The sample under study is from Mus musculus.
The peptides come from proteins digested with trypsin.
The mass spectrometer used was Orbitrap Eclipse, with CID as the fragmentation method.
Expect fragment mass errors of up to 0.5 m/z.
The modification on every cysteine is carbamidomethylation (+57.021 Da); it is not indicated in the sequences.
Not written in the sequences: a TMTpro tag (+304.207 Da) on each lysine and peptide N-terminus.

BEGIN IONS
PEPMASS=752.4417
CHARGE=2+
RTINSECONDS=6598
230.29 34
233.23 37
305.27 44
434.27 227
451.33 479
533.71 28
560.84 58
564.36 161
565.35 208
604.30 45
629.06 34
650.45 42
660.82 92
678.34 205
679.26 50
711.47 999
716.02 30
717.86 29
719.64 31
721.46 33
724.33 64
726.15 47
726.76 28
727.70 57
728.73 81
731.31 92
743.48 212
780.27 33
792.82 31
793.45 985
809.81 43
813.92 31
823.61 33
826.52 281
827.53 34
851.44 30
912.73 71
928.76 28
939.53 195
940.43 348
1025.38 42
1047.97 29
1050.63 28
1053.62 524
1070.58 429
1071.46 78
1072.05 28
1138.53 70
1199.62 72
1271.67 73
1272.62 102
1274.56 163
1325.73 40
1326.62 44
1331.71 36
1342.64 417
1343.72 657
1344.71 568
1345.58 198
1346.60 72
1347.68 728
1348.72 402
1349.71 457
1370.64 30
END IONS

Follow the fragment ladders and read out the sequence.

Precursor m/z 752.4417 at 2+ works out to 1502.869 Da neutral mass.

y series, read from the C-terminus, starting from water plus a proton (19.018):
y1 451.33: +432.31 = K(+304.21)
y2 564.36: +113.03 = L/I
y3 711.47: +147.11 = F
y4 826.52: +115.05 = D
y5 939.53: +113.01 = L/I
y6 1070.58: +131.05 = M
The last y ion falls 433.30 short of MH+, which corresponds to E with the terminal +304.21

b ions read from the N-terminal end; the starting point is a proton (1.007):
b1 434.27: +433.26 = E with the terminal +304.21
b2 565.35: +131.08 = M
b3 678.34: +112.99 = L/I
b4 793.45: +115.11 = D
b5 940.43: +146.98 = F
b6 1053.62: +113.19 = L/I
MH+ - H2O - last b ion: 432.25 = K(+304.21)

Sequence matched: EMLDFLK (theoretical mass 1502.866 Da). Note that the steps do not separate L from I.

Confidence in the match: 98%
Assignments: 451.33 is y1, 564.36 is y2, 711.47 is y3, 826.52 is y4, 939.53 is y5, 1070.58 is y6, 434.27 is b1, 565.35 is b2, 678.34 is b3, 793.45 is b4, 940.43 is b5, 1053.62 is b6, 650.45 is a3, 743.48 is precursor-H2O 2+, 679.26 is b3 13C, 827.53 is y4 13C, 1071.46 is y6 13C